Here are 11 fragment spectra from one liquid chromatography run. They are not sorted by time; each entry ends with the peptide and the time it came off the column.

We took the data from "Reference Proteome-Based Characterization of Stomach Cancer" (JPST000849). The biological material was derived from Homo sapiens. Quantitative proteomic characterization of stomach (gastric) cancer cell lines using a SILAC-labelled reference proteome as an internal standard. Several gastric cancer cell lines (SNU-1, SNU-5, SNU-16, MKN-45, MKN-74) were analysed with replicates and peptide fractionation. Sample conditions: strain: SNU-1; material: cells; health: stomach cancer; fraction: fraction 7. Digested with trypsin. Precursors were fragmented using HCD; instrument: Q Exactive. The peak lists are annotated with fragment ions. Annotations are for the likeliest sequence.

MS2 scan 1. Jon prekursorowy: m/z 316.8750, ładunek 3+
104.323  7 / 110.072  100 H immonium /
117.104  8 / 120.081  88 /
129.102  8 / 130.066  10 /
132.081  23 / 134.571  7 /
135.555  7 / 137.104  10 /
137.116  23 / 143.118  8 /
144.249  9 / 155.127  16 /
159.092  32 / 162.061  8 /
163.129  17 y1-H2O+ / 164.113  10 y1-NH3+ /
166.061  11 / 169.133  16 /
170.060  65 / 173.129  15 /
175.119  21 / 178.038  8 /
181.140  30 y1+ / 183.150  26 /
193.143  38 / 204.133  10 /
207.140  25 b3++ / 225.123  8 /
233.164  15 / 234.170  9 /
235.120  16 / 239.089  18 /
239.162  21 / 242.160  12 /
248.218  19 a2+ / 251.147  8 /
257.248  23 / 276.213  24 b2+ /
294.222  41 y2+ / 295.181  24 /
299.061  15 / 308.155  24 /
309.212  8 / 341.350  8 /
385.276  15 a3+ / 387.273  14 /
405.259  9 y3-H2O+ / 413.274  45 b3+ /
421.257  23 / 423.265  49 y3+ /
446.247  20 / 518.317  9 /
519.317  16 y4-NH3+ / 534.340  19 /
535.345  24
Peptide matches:
1) R(+6.02)IHLELR(+6.02) (0.95)
Eluted at 38.1 min

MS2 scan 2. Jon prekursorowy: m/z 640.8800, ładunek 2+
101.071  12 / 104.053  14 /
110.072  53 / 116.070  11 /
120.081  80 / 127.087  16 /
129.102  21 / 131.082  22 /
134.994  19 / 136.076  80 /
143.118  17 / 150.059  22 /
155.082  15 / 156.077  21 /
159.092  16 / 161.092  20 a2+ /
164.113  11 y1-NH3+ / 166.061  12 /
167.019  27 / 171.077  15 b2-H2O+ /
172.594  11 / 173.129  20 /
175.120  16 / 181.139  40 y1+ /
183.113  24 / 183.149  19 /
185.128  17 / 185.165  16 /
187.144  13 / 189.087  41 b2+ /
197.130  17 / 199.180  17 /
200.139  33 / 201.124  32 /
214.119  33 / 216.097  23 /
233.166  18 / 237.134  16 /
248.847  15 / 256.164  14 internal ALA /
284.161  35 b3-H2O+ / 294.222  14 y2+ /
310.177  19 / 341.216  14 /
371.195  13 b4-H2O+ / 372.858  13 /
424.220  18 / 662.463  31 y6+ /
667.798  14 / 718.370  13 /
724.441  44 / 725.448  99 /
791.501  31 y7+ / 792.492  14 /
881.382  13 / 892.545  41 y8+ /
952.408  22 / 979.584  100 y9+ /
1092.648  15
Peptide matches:
1) STISTELALALR(+6.02) (0.99)
Eluted at 96.0 min

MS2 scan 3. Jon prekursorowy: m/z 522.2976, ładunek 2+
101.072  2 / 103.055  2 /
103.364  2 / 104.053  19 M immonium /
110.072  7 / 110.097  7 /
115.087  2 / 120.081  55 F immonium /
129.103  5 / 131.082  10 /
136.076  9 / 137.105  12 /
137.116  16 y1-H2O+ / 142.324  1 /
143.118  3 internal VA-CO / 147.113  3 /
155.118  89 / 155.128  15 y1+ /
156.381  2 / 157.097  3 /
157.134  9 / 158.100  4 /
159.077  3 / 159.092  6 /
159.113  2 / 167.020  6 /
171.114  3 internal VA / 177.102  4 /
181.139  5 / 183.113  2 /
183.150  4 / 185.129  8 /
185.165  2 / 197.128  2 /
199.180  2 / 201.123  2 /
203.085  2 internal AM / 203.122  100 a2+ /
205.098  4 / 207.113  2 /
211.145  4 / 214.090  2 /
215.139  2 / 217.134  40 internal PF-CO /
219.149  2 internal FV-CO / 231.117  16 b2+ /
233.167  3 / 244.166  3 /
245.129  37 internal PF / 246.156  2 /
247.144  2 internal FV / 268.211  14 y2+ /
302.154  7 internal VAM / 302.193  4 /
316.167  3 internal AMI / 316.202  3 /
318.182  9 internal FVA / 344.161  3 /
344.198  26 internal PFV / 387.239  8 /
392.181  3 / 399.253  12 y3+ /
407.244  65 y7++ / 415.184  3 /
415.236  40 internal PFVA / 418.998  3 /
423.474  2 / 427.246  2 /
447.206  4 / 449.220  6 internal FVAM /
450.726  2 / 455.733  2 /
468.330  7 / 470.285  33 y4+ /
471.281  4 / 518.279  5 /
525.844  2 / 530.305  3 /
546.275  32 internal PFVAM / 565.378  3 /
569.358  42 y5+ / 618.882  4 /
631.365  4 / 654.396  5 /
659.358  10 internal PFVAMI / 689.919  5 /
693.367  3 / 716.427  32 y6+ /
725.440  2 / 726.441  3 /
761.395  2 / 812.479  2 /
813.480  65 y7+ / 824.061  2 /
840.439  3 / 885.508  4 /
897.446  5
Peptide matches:
1) VMPFVAMIK(+8.01) (0.99)
Eluted at 90.4 min

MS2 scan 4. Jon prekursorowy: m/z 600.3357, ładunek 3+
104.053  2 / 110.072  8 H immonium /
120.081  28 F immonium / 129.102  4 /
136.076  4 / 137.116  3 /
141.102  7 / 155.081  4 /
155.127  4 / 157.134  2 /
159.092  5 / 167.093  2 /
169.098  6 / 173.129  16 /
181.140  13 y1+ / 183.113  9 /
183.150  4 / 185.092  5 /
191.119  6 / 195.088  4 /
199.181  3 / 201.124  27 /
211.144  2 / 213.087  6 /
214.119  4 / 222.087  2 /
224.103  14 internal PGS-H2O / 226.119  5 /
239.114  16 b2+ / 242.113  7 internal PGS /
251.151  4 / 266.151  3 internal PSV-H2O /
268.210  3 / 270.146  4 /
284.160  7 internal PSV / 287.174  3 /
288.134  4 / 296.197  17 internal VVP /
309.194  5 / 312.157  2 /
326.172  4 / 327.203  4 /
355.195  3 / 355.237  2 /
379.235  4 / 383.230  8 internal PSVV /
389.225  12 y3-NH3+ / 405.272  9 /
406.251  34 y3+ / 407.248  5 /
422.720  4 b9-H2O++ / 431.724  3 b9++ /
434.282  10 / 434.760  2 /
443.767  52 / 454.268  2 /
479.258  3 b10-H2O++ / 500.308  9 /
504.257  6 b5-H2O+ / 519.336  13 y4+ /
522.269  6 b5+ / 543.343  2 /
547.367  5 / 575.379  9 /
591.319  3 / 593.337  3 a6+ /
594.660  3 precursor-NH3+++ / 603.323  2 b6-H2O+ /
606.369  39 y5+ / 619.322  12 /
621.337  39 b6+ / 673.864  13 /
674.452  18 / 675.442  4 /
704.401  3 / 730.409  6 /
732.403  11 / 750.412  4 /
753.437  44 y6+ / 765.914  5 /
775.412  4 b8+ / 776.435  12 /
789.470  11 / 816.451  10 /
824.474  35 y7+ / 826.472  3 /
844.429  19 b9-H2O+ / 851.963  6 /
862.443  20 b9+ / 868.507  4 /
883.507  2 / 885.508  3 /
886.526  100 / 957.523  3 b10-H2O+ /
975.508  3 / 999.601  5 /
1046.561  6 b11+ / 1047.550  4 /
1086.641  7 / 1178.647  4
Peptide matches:
1) THPSVVPGSIAFSLPQR(+6.02) (0.99)
Eluted at 85.4 min

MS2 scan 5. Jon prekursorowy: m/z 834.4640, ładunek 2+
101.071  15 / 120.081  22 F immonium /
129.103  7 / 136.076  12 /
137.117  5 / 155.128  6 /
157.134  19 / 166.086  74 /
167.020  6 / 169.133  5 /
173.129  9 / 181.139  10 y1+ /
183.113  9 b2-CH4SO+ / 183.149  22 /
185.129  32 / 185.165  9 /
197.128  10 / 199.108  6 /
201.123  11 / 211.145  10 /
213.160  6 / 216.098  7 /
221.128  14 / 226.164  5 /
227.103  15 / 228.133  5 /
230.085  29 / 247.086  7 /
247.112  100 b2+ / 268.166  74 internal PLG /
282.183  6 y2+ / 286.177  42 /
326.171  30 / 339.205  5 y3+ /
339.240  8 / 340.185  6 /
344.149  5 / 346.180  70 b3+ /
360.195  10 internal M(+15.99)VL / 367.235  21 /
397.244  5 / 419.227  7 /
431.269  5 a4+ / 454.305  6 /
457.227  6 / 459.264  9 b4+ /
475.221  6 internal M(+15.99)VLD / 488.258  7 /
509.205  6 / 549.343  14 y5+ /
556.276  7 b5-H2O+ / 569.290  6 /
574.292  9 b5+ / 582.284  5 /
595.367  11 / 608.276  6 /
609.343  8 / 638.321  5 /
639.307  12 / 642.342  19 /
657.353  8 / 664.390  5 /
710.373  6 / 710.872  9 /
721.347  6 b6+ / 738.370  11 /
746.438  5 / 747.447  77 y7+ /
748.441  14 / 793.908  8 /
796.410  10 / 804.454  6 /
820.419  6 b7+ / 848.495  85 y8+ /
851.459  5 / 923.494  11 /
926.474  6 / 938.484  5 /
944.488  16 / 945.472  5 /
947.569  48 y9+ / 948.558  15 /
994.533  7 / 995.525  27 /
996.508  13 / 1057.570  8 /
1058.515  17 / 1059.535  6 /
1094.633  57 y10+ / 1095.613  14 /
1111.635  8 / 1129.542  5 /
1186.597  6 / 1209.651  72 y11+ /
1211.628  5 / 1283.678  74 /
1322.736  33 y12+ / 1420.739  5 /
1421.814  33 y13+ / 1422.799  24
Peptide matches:
1) VM(+15.99)VLDFVTPTPLGTR(+6.02) (0.99)
Eluted at 91.8 min

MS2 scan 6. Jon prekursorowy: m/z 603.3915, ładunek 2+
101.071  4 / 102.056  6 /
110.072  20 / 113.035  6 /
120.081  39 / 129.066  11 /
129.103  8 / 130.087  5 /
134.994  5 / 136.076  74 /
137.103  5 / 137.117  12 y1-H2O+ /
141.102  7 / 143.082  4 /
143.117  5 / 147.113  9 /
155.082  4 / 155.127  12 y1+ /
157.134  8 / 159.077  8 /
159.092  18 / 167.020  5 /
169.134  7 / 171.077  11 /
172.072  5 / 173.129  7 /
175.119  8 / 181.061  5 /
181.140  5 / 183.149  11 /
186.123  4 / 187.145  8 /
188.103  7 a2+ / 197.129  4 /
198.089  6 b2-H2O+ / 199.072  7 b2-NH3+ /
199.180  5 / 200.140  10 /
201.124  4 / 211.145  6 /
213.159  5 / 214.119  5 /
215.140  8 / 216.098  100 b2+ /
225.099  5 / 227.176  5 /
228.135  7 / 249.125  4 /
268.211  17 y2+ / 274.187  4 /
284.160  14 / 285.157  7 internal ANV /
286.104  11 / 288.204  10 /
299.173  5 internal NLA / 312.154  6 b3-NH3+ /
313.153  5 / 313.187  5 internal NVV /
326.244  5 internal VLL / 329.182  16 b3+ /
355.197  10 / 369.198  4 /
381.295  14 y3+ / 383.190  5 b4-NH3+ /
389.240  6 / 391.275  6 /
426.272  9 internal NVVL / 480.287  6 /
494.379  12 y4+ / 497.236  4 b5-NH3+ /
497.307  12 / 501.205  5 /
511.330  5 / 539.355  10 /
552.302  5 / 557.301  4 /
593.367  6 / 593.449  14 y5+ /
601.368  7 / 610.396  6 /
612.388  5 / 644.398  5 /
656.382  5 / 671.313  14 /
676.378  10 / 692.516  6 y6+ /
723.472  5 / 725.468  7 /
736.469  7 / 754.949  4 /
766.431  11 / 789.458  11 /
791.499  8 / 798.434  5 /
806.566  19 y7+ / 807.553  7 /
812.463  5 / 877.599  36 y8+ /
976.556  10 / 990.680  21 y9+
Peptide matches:
1) TNLANVVLLLK(+8.01) (0.99)
Eluted at 93.8 min

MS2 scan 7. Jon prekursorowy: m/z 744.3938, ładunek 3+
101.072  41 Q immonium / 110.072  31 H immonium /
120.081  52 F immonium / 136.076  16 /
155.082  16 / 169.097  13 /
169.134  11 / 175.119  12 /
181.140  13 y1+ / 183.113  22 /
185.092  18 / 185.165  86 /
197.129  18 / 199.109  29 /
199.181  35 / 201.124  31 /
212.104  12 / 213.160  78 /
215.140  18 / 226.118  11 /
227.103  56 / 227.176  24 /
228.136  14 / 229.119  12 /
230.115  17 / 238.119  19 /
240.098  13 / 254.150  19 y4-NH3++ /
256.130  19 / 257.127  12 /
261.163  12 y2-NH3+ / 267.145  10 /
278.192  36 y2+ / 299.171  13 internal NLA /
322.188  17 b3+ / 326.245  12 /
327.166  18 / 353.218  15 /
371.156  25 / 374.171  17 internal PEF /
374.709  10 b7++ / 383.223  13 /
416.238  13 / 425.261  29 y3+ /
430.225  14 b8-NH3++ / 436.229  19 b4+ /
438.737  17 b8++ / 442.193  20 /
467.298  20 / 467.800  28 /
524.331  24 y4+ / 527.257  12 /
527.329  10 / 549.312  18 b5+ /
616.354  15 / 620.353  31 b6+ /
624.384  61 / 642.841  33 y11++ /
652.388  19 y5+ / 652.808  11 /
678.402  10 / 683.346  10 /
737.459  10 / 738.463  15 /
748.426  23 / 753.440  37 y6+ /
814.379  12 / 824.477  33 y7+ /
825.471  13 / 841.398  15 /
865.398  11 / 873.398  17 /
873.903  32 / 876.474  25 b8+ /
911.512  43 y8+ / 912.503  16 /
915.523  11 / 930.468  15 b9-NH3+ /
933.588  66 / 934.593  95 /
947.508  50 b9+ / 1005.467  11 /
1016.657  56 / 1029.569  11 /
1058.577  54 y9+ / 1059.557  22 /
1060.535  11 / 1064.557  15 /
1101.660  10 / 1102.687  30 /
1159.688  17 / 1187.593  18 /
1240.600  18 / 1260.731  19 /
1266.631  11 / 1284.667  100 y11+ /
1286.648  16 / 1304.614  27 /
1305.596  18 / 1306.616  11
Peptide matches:
1) ALHNLAQQAPEFSATQVFPR(+6.02) (0.99)
Eluted at 87.0 min

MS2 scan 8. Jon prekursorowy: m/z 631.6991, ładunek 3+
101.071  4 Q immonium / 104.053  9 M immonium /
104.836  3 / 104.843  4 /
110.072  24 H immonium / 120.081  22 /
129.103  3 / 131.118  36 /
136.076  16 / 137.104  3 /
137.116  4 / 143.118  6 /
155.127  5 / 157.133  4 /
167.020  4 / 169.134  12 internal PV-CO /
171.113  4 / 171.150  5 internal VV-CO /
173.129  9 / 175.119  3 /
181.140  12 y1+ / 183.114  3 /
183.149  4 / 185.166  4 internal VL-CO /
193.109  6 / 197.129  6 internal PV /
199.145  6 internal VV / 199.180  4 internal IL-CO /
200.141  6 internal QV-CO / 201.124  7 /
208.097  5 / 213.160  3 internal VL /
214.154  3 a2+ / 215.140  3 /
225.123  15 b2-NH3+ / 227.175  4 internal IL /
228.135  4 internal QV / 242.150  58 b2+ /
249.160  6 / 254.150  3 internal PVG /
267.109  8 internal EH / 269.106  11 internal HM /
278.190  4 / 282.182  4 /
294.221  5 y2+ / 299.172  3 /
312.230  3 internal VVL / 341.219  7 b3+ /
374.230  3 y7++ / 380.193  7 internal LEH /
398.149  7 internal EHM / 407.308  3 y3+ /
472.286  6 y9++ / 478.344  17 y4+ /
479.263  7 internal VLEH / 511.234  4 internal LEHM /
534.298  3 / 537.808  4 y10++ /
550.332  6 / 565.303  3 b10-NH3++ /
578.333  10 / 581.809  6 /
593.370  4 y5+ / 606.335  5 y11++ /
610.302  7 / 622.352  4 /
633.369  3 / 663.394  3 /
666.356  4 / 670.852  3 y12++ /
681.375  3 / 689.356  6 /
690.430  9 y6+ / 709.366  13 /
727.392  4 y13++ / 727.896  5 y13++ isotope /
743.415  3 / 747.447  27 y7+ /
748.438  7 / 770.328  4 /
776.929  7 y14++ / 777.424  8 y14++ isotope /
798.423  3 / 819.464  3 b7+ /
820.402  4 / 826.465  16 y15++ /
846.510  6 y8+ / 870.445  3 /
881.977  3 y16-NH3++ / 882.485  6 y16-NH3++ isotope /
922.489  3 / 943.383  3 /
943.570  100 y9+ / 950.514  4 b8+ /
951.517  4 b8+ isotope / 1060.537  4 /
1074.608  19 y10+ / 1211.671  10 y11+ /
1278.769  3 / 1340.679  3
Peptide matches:
1) LQVVLEHMPVGPDAILR(+6.02) (0.99)
Eluted at 91.4 min

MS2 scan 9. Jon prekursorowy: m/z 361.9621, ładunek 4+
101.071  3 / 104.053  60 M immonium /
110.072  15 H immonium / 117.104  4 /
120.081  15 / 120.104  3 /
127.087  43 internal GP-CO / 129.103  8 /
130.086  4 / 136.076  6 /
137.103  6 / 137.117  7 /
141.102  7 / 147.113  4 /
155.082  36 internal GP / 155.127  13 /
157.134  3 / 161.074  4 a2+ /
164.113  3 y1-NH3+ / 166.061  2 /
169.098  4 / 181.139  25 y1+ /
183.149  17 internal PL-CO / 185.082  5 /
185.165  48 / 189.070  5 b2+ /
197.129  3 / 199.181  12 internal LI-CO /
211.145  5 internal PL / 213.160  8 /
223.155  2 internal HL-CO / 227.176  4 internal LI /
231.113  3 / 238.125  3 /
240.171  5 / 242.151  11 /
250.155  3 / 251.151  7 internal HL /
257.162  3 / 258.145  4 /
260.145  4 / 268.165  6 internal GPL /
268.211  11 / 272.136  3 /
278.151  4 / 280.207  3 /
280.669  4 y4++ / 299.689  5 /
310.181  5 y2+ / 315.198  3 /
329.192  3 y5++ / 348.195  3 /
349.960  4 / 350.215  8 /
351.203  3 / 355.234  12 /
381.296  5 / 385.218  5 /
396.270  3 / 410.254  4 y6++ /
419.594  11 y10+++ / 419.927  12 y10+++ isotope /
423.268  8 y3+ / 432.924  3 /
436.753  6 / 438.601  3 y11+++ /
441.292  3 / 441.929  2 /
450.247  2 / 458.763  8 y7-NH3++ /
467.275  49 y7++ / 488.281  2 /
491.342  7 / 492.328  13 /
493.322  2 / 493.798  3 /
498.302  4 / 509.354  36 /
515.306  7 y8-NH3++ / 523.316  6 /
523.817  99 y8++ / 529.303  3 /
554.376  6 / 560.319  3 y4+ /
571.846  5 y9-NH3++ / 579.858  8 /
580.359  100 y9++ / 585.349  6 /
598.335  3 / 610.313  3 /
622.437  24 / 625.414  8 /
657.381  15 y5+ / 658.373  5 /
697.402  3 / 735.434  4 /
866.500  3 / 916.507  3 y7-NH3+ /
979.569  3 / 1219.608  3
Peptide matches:
1) MGPLINR(+6.02)PHLER(+6.02) (0.99)
Eluted at 48.7 min

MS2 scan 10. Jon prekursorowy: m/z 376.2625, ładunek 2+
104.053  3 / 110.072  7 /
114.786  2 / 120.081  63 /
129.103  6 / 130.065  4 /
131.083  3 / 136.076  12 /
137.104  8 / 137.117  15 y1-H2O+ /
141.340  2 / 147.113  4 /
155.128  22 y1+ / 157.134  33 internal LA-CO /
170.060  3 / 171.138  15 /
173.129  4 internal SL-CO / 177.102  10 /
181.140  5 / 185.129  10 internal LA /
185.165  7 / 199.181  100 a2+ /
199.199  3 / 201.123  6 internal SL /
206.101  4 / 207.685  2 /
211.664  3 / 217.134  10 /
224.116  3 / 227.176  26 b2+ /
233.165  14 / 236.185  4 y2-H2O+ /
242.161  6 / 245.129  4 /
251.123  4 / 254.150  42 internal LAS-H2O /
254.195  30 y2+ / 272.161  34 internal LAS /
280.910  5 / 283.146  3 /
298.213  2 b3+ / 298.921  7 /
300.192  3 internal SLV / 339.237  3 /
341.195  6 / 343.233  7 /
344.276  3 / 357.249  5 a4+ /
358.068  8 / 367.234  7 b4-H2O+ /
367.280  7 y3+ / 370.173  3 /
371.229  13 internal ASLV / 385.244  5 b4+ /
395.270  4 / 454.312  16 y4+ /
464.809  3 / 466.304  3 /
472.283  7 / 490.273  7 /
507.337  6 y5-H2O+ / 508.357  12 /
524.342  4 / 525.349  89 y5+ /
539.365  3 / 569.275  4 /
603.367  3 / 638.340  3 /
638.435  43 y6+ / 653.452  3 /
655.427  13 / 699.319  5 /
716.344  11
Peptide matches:
1) LLASLVK(+8.01) (0.99)
Eluted at 50.7 min

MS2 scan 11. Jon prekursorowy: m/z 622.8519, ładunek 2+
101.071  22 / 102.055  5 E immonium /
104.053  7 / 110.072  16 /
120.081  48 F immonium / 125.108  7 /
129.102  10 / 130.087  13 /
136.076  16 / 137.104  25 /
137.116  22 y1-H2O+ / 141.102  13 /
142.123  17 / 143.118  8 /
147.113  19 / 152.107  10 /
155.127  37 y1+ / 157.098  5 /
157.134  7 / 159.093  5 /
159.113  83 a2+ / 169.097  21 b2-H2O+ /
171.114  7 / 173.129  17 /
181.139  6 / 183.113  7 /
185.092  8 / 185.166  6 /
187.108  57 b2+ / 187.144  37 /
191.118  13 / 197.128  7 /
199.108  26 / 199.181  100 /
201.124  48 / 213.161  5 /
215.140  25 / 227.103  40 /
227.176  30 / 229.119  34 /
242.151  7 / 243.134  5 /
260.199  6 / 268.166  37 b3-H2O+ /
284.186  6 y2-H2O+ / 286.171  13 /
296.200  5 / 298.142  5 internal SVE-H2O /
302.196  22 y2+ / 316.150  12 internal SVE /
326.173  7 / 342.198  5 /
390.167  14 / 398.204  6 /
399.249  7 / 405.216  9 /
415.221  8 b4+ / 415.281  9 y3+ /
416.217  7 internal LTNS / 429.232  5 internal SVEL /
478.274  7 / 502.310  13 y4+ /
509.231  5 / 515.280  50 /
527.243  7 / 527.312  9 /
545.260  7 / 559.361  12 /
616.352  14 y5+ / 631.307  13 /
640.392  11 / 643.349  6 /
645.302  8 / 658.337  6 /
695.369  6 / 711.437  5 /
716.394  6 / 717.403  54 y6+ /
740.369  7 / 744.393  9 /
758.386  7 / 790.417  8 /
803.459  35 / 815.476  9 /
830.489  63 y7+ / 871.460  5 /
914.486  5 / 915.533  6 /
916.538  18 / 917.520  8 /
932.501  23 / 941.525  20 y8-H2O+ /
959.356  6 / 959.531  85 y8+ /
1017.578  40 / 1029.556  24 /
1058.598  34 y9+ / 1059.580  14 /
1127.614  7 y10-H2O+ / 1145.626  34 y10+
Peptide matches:
1) VSVELTNSLFK(+8.01) (0.99)
Eluted at 85.6 min